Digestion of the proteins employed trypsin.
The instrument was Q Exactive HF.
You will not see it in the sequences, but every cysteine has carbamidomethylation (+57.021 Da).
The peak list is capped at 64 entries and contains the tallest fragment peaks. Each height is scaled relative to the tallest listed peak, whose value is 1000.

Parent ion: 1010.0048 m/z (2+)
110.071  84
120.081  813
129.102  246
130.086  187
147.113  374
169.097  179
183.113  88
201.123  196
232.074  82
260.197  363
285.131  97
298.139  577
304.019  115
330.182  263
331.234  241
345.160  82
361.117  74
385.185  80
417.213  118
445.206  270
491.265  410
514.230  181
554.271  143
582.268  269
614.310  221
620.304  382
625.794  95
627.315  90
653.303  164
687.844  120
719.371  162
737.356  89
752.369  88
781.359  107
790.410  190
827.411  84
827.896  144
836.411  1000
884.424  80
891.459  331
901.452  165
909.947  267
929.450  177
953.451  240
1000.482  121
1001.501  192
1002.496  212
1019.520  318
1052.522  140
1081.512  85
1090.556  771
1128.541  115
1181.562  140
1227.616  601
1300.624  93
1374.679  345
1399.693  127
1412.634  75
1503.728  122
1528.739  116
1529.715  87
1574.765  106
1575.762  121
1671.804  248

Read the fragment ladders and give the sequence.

The neutral mass of the precursor (m/z 1010.0048, 2+) is 2017.995 Da.

y series (read from the C-terminus; start 19.018, water plus a proton):
y1 147.113: +128.095 = K
y2 260.197: +113.084 = L/I
y3 331.234: +71.037 = A
y4 491.265: +160.031 = C(+57.02)
y5 620.304: +129.039 = E
y6 719.371: +99.067 = V
y7 790.410: +71.039 = A
y8 891.459: +101.049 = T
y9 1019.520: +128.061 = Q
y10 1090.556: +71.036 = A
y11 1227.616: +137.060 = H
y12 1374.679: +147.063 = F
y13 1503.728: +129.049 = E
y14 1574.765: +71.037 = A
y15 1671.804: +97.039 = P
Remainder from the last y ion to MH+: 347.20 = a gap, not read here

Start at 1.007 (a proton) and follow the b series from the N-terminus:
b2 201.123: +200.116 = possibly L/I + S, or T + V
b ion 929.450: +728.327 = a gap, not read here
b ion 1000.482: +71.032 = A
b ion 1128.541: +128.059 = Q
b ion 1300.624: +172.083 = possibly A + T
b ion 1399.693: +99.069 = V
b ion 1528.739: +129.046 = E

b 201.123 plus y 1671.804 differs from the neutral mass plus two protons by 147.08 = F

That gives {200.116}FPAEFHAQTAVECALK; these steps do not settle the rest. L is written for L/I.

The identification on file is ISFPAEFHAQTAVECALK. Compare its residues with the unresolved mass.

200.116: IS, 200.116 by calculation
The whole peptide comes to 2017.993 Da, against 2017.995 measured.

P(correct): 99%
Annotation: 110.071 H immonium, 120.081 F immonium, 129.102 y1-H2O, 130.086 y1-NH3, 147.113 y1, 169.097 internal PA, 183.113 b2-H2O, 201.123 b2, 232.074 internal CA, 260.197 y2, 298.139 internal PAE, 330.182 b3-H2O, 331.234 y3, 345.160 internal CAL, 361.117 internal ECA, 445.206 internal FPAE, 491.265 y4, 582.268 internal PAEFH, 614.310 y11²⁺, 620.304 y5, 627.315 b6-H2O, 653.303 internal PAEFHA, 687.844 y12²⁺, 719.371 y6, 752.369 y13²⁺, 790.410 y7, 827.411 y15-H2O²⁺, 827.896 y15-NH3²⁺, 836.411 y15²⁺, 891.459 y8, 901.452 a8, 909.947 y16²⁺, 929.450 b8, 953.451 y17²⁺, 1000.482 b9, 1001.501 precursor-NH3²⁺, 1002.496 y9-NH3, 1019.520 y9, 1090.556 y10, 1128.541 b10, 1227.616 y11, 1300.624 b12, 1374.679 y12, 1399.693 b13, 1503.728 y13, 1528.739 b14, 1574.765 y14, 1575.762 y14 iso1, 1671.804 y15